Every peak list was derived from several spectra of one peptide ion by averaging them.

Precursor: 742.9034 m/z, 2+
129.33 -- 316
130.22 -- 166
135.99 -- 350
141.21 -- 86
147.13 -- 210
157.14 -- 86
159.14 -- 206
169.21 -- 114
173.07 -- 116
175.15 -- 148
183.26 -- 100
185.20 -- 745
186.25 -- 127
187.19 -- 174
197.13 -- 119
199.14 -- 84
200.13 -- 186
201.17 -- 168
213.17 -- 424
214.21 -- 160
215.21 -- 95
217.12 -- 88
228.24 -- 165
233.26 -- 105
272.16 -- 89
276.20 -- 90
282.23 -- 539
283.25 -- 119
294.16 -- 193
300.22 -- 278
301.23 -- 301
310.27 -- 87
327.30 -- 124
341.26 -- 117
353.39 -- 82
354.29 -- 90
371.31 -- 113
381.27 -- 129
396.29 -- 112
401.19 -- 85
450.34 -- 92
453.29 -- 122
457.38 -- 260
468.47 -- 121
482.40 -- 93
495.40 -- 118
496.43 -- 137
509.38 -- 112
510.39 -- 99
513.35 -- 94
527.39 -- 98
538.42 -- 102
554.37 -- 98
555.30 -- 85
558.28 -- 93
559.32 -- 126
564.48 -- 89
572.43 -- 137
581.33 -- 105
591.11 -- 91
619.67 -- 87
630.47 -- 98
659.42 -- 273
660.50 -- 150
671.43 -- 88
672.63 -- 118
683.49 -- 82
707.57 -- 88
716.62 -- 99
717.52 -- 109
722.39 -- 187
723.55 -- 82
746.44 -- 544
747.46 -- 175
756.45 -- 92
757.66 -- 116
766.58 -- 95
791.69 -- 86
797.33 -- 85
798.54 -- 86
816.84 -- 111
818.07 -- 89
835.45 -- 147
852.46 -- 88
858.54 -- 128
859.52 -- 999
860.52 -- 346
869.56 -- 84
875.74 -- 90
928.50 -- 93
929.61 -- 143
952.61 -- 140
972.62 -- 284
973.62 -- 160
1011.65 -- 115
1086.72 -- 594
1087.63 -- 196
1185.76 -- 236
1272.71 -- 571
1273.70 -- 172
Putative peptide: VLSVNILSSDYFK (99%)
Modified residues: none
Theoretical neutral mass: 1483.7922 Da
Intensity explained: 53%
Cleavages seen: 11 of 12
Order not shown by the fragments: V1-L2
Fragment annotation: [(129.33, "y_1-H2O+"), (135.99, "imm(Y)"), (147.13, "y_1+"), (185.20, "a_2+"), (213.17, "b_2+"), (282.23, "b_3-H2O+"), (294.16, "y_2+"), (300.22, "b_3+"), (371.31, "a_4+"), (381.27, "b_4-H2O+"), (457.38, "y_3+"), (495.40, "b_5-H2O+"), (496.43, "b_5-NH3+"), (513.35, "b_5+"), (554.37, "y_4-H2O+"), (572.43, "y_4+"), (659.42, "y_5+"), (660.50, "y_5+ iso1"), (746.44, "y_6+"), (747.46, "y_6+ iso1"), (859.52, "y_7+"), (860.52, "y_7+ iso1"), (972.62, "y_8+"), (973.62, "y_8+ iso1"), (1011.65, "b_10-NH3+"), (1086.72, "y_9+"), (1087.63, "y_9+ iso1"), (1185.76, "y_10+"), (1272.71, "y_11+"), (1273.70, "y_11+ iso1")]

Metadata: This sample is of Zea mays origin. The fragments were produced by HCD. Fragments were measured at unit resolution, so match them within 0.5 m/z.